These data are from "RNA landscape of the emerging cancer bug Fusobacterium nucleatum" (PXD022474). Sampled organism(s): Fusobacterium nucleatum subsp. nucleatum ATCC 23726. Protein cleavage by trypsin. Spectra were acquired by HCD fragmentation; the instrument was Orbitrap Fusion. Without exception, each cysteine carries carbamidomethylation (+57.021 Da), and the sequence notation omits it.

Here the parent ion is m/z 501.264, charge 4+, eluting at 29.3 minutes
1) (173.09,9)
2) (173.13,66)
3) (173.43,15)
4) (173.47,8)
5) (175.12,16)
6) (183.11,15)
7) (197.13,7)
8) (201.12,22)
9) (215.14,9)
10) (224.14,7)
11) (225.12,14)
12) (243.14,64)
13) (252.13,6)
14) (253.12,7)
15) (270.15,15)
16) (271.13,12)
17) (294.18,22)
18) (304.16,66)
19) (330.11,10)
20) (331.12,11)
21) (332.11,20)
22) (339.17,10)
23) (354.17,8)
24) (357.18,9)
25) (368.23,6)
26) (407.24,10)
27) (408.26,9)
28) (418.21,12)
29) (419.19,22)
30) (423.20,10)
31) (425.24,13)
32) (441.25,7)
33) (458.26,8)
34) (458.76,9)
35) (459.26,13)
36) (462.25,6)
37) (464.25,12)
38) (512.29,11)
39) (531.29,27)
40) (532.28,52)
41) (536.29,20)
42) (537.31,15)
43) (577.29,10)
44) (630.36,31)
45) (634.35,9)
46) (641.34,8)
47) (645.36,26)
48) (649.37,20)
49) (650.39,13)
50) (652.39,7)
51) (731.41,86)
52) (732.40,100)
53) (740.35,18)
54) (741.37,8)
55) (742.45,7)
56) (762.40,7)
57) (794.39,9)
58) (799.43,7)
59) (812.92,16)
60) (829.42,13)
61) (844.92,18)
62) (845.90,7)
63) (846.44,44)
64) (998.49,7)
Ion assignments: 173.13 = a2, 183.11 = b2-H2O, 201.12 = b2, 294.18 = y2, 441.25 = y3, 512.29 = y4, 641.34 = y5, 762.40 = y13-CH4SO++, 794.39 = y13++, 812.92 = y14-CH4SO++, 844.92 = y14++, 998.49 = y8
Best candidate: ISLTADM(+15.99)KKEDIEAFFK
Confidence: 90%
Chemical formula: C90H144N20O29S; Bond coverage: 8 of 16; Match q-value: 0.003; From protein: 8-amino-7-oxononanoate synthase (bioF, D5RDM5); Organism: Fusobacterium nucleatum; Neutral mass: 2001.027 Da; Residues the ladder does not order: I1-S2, A5-K9, E10-I12, F16-K17